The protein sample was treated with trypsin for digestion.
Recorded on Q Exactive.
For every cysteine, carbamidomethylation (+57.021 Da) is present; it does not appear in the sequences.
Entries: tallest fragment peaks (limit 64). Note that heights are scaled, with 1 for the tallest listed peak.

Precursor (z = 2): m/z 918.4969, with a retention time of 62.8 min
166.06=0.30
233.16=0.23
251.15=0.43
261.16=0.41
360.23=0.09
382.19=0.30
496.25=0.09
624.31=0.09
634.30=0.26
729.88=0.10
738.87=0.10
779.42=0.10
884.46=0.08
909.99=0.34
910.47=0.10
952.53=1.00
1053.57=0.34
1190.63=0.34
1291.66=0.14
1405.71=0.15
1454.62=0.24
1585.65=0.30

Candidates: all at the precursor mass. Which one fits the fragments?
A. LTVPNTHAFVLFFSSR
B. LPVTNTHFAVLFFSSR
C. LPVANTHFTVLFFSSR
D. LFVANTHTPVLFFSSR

D fits best.

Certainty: near certain, 99%
Marked peaks:
- 952.53: y8+
- 261.16: b2+
- 909.99: p-NH3++
- 1190.63: y10+
- 1053.57: y9+
- 233.16: a2+
- 1405.71: y12+
- 1291.66: y11+
- 738.87: y13++
- 779.42: b14-NH3++
- 729.88: y13-H2O++
- 360.23: b3+
- 496.25: y4+
- 884.46: b8+